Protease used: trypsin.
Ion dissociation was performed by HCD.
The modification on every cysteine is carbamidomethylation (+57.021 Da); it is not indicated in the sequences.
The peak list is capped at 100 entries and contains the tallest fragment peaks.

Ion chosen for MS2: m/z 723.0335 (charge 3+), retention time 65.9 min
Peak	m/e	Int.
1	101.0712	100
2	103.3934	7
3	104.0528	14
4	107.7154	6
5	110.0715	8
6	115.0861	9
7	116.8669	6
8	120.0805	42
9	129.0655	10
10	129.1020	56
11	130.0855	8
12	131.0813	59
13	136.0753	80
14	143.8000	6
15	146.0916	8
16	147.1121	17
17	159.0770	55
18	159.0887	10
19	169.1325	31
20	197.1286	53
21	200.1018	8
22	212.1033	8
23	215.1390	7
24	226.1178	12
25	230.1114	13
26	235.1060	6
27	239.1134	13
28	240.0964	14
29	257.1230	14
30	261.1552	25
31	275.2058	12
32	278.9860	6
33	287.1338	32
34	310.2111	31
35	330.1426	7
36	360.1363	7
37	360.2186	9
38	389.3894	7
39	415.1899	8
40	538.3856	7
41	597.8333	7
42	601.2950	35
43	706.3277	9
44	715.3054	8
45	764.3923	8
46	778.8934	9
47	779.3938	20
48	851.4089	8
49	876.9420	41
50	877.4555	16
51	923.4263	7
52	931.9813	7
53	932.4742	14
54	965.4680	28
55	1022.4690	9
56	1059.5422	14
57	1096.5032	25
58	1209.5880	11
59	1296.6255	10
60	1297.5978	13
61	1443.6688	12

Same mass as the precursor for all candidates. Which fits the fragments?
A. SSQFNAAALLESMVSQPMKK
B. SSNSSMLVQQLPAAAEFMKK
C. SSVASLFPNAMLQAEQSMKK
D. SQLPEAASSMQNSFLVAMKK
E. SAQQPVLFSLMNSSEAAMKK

The answer is E. Matched b and y ion counts: 3 for A, 2 for B, 2 for C, 2 for D and 13 for E.

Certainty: near certain, 99%
Annotated peaks:
101.0712: imm. Q
104.0528: imm. M
120.0805: imm. F
129.1020: y1-H2O+
130.0855: y1-NH3+
131.0813: a2+
147.1121: y1+
159.0770: b2+
275.2058: y2+
287.1338: b3+
310.2111: int(PVL)
415.1899: b4+
764.3923: y7+
778.8934: y14++
876.9420: y16++
931.9813: y17-H2O++
932.4742: y17-NH3++
965.4680: y9+
1096.5032: y10+
1209.5880: y11+
1296.6255: y12+
1443.6688: y13+